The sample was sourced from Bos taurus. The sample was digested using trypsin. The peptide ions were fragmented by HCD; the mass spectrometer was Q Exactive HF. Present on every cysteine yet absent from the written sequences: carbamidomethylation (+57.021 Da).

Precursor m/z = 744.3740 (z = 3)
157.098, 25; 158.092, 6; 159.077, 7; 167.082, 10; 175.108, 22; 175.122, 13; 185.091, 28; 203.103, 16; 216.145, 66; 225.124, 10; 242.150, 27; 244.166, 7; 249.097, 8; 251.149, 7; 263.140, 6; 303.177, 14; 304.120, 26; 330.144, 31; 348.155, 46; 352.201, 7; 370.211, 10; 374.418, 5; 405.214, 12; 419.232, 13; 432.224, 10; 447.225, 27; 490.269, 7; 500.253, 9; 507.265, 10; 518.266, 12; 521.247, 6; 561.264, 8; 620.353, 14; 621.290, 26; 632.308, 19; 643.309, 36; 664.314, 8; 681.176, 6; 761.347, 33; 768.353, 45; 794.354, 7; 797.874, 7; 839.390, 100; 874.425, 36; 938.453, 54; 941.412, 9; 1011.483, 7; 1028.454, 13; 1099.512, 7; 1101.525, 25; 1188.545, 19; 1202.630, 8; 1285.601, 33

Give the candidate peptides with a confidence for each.
LQQHIQELETHLEAEEGAR [0.99]

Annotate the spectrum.
175.122: y1+, 303.177: y3+, 432.224: y4+, 561.264: y5+, 632.308: y6+, 761.347: y7+, 874.425: y8+, 1011.483: y9+, 621.290: y11++, 242.150: b2+, 370.211: b3+, 507.265: b4+, 620.353: b5+, 158.092: y1-NH3+, 797.874: y14-NH3++, 225.124: b2-NH3+, 352.201: b3-H2O+, 1202.630: b10-H2O+